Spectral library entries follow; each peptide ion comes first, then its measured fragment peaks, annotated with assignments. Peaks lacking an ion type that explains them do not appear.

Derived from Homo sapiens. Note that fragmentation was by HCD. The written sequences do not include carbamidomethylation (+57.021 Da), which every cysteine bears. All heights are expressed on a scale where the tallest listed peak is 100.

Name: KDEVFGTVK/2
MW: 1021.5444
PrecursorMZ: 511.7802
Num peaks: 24
120.081 23 Imm-F
129.102 77 y1-H2O
130.086 25 y1-NH3
147.113 39 y1
226.119 13 b2-H2O
227.103 11 b2-NH3
244.130 11 b2
246.181 14 y2
344.146 7 internal DEV
373.172 7 b3
386.239 7 y4-H2O
404.251 15 y4
472.242 6 b4
502.776 15 p-H2O++
503.268 58 p-NH3++
551.320 37 y5
650.388 23 y6
759.367 12 b7-H2O
761.422 9 y7-H2O
777.382 12 b7
779.429 41 y7
858.434 11 b8-H2O
876.446 21 b8
894.457 100 y8
Estimated confidence: almost certain

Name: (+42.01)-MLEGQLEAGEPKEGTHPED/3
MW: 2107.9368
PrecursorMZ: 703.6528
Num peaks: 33
146.063 17 a1
174.058 12 b1
186.087 31 internal GQ
199.107 10 internal EP-CO
215.139 43 internal LE-CO
227.102 29 internal EP
243.133 66 internal LE
245.076 8 y2-H2O
287.142 39 b2
297.119 29 internal EGQ-H2O
299.171 9 internal GQL
300.154 12 internal LEG
315.129 20 internal EGQ
360.139 100 y3
416.183 13 b3
428.213 17 internal LEGQ
497.197 10 y4
505.231 18 y9++
598.264 10 y11++
633.783 22 y12++
650.325 38 internal PKEGTH
655.267 16 y6
698.303 19 y13++
754.843 28 y14++
784.306 10 y7
847.384 58 y16++
902.902 12 y17-H2O++
911.906 28 y17++
968.451 8 y18++
1009.457 67 y9
1195.521 29 y11
1266.557 28 y12
1395.604 15 y13
Estimated confidence: almost certain

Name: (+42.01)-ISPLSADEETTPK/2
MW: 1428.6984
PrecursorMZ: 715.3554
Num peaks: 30
128.107 15 a1
129.102 11 y1-H2O
147.113 10 y1
156.102 11 b1
157.096 13 internal SP-CO
183.149 51 internal PL-CO
185.092 18 internal SP
211.144 21 internal PL
226.154 9 y2-H2O
243.133 6 b2
244.165 42 y2
280.164 9 internal SPL-H2O
298.175 21 internal SPL
322.176 10 b3-H2O
340.186 7 b3
345.212 9 y3
446.261 7 y4
484.238 7 internal PLSAD
575.307 5 y5
585.289 12 y11-H2O++
594.292 31 y11++
637.811 8 y12++
704.341 10 y6
819.370 21 y7
890.409 34 y8
959.429 6 y9-H2O
977.439 100 y9
1090.527 31 y10
1169.566 6 y11-H2O
1187.575 20 y11
Estimated confidence: almost certain

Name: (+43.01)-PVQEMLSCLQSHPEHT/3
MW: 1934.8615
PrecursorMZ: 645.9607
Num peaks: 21
212.139 74 a2
228.134 24 internal VQ
240.134 95 b2
257.124 26 y2
258.108 62 internal QE
368.194 27 b3
389.148 27 internal QEM
483.223 100 y4
497.232 43 b4
598.260 69 y10++
654.802 58 y11++
707.309 54 y6
720.320 59 y12++
784.843 46 y13++
835.359 38 y7
839.866 31 y14-H2O++
848.873 32 y14++
948.443 32 y8
1108.477 30 y9
1195.513 80 y10
1308.590 27 y11
Estimated confidence: almost certain